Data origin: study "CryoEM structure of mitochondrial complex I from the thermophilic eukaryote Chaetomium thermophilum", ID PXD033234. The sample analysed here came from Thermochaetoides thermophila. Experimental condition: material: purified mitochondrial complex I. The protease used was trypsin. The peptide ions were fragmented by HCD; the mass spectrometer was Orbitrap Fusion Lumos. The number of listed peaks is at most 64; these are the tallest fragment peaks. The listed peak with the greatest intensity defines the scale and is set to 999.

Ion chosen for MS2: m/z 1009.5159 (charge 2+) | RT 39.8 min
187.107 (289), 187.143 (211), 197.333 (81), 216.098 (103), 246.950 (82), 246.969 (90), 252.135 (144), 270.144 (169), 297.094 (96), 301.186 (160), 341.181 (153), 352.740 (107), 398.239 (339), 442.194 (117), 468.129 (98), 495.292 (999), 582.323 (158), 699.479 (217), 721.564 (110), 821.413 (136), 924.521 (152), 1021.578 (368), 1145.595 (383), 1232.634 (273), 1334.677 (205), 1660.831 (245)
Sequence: VTSAPTQTSPTAFFSPPPGK
Assignment confidence: 90%
Modified residues: none
Chemical formula: C92H140N22O29
Matched intensity: 58%
Backbone bonds with an ion: 6 of 19
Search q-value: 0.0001
Protein match: Integral membrane bound transporter domain-containing protein (CTHT_0051070, G0SDA4)
Residues: 387-406
Species: Chaetomium thermophilum
Neutral mass: 2017.017 Da
Order taken from the database: V1-T8, P10-F14, P18-K20
Matched peaks: {"y_2-NH3": 187.107, "int. PPG": 252.135, "b_3-H2O": 270.144, "y_3": 301.186, "b_4-H2O": 341.181, "y_4": 398.239, "y_5": 495.292, "y_6": 582.323, "y_16-H2O++": 821.413, "y_11": 1145.595, "y_12": 1232.634}